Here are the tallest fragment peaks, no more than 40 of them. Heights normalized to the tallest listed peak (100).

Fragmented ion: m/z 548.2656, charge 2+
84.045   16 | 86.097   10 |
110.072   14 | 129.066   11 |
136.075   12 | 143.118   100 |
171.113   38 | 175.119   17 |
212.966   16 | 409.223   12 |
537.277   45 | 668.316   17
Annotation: 175.119 -> y1; 409.223 -> y3; 537.277 -> y5; 668.316 -> y6; 171.113 -> b2; 143.118 -> a2; 129.066 -> GA internal; 84.045 -> Imm-E-H2O; 136.075 -> Imm-Y
Interpretation: AVEQMGAAYR
P(correct): 0.99
Bond coverage: 5 of 9
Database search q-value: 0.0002
Measured neutral mass: 1094.517 Da
Residues the ladder does not order: A1-V2, E3-Q4, G6-A7, A8-Y9

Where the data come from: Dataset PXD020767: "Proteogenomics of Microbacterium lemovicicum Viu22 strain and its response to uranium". The analysed material came from Microbacterium sp. LEw-1055. Recorded for this sample: strain: Viu22. Proteins were cut into peptides with trypsin. Note that the instrument was Q Exactive HF.